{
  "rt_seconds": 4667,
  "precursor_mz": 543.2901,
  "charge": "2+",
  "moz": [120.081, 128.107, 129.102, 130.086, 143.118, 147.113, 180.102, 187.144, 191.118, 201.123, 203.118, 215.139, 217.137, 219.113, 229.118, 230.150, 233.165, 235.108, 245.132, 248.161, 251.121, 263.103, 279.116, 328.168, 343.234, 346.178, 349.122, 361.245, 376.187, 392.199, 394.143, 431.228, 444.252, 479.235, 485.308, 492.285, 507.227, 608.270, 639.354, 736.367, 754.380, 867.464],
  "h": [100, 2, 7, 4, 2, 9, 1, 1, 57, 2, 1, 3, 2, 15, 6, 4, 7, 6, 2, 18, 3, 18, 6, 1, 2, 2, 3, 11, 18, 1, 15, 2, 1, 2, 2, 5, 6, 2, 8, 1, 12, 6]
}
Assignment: AFIDFMLTK
Match probability: 99%
Alternatives: none close
Modified residues: none
Chemical formula: C52H80N10O13S
Source protein: ABC transporter, periplasmic substrate-binding protein (TDE_0386, Q73QQ7)
Location: 270-278
Measured neutral mass: 1084.566 Da
Order not fixed by the main ion series: A1-F2
Peak identities: 147.113 y1, 248.161 y2, 361.245 y3, 492.285 y4, 639.354 y5, 754.380 y6, 867.464 y7, 219.113 b2, 129.102 y1-H2O, 130.086 y1-NH3, 230.150 y2-H2O, 343.234 y3-H2O, 736.367 y6-H2O, 191.118 a2, 187.144 LT-CO internal, 201.123 ID-CO internal, 215.139 LT internal, 217.137 ML-CO internal, 229.118 ID internal, 235.108 DF-CO internal, 245.132 ML internal, 251.121 FM-CO internal, 263.103 DF internal, 279.116 FM internal, 328.168 MLT-H2O internal, 346.178 MLT internal, 376.187 FID internal, 392.199 FML internal, 394.143 DFM internal, 507.227 IDFM internal, 120.081 immonium F

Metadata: The sample comes from Treponema denticola ATCC 35405. Sample conditions: strain: ATCC 35405. Protease for the digest: trypsin. Acquisition details: instrument Q Exactive, fragmentation HCD.